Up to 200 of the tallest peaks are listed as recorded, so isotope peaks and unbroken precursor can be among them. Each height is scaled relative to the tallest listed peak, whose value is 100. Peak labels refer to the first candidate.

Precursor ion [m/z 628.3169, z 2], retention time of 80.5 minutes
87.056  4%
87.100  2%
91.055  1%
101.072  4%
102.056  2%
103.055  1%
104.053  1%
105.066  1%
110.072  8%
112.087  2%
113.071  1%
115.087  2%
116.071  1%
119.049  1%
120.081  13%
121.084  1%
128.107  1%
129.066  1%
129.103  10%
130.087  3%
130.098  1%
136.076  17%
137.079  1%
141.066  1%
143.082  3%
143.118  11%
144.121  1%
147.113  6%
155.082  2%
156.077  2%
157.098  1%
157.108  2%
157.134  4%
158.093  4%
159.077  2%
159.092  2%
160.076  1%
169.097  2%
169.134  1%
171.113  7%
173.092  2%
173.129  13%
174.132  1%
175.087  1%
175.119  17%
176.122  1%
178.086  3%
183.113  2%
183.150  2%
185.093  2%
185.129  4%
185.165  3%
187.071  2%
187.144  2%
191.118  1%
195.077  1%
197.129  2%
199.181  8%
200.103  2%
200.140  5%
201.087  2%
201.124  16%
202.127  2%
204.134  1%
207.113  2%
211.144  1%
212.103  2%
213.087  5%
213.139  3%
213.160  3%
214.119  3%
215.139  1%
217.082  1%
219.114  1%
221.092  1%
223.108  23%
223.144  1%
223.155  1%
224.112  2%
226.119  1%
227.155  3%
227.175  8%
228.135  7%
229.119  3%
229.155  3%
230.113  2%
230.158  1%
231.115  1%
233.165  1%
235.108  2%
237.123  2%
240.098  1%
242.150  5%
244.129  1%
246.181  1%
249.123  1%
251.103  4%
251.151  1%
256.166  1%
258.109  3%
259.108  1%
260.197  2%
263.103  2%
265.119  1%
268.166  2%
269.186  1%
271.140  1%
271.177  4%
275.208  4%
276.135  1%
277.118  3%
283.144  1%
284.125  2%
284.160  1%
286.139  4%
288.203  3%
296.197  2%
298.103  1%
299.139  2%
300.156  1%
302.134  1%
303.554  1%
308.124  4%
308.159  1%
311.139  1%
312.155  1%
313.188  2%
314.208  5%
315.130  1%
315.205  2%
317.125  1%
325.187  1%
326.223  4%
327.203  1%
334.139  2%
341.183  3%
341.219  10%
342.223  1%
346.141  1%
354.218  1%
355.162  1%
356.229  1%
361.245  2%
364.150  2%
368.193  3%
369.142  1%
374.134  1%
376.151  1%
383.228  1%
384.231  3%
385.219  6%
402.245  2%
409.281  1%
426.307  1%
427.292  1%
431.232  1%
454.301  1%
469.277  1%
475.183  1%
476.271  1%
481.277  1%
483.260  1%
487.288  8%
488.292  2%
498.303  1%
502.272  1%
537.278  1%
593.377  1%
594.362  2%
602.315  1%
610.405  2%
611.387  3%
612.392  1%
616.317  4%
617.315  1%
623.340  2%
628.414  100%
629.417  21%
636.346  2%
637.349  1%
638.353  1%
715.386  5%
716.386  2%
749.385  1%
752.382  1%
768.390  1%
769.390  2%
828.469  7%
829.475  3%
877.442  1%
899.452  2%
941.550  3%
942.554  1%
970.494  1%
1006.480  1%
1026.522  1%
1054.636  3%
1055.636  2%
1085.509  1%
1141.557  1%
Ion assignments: 147.113: y1 +K; 260.197: y2 +L; 361.245: y3 +T; 476.271: y4 +D; 623.340: y5 +F; 752.382: y6 +E; 899.452: y7 +F; 970.494: y8 +A; 1085.509: y9 +D; 171.113: b2 +VA; 286.139: b3 +D; 129.103: y1-H2O; 130.087: y1-NH3; 143.118: a2; 102.056: Imm-E; 120.081: Imm-F; 121.084: Imm-F isotope; 144.121: a2 isotope
Candidate sequences:
* VADAFEFDTLK, probability 90%
Modifications: none
Calculated mass: 1254.6132 Da
Intensity explained: 11%
Bonds covered: 9 of 10
Observed mass: 1254.619 Da
Order not fixed by the main ion series: V1-A2
Probable second peptide in the scan: TVLILVNAQQR/2 at m/z 627.88, with 175.119: y1; 201.124: b2; 314.208: b3; 427.292: b4; 502.272: y4; 616.317: y5; 715.386: y6; 828.469: y7; 941.550: y8; 1054.636: y9

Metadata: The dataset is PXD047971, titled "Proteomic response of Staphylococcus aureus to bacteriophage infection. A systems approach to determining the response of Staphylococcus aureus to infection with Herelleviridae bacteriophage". The origin of the sample is Staphylococcus aureus. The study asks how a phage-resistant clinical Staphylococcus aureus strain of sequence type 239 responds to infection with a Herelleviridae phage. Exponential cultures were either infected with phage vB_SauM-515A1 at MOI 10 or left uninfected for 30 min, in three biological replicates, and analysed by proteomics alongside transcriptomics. Sample details: strain: SA191REV (sequence type 239); material: cells; medium: LB. Digestion enzyme: trypsin. MS instrument: Q Exactive HF.